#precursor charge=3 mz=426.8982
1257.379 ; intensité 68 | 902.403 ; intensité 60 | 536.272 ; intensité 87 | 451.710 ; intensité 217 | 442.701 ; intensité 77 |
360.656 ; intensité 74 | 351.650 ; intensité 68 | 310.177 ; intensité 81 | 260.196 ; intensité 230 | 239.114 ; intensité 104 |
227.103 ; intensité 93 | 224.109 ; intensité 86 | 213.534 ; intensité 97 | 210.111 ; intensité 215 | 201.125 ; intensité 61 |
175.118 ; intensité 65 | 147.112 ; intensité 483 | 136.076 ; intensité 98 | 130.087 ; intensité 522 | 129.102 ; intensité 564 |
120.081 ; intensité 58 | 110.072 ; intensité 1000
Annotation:
m/z 147.112: y1 +K
m/z 260.196: y2 +L
m/z 239.114: b2 +HT
m/z 224.109: b4(2+) +AH
m/z 360.656: b7(2+) +DGT
m/z 129.102: y1-18
m/z 130.087: y1-17
m/z 351.650: b7-18(2+)
m/z 902.403: b9-18
m/z 451.710: b9-18(2+)
m/z 201.125: internal TV
m/z 110.072: H immonium
Putative IDs:
1. HTAHDGTVTVLK (prob. 0.90)
Modified residues: none
Share of listed intensity explained: 79%
Backbone bonds with an ion: 5 of 11
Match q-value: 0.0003
Observed mass: 1277.673 Da
Stretches of unproven order: H1-T2, A3-H4, D5-T7, V8-V10

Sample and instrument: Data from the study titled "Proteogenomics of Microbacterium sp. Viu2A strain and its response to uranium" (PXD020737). Sample source (organism): Microbacterium sp. Sample conditions: strain: Viu2A. Proteolysis was carried out with trypsin. Acquisition instrument: Q Exactive HF.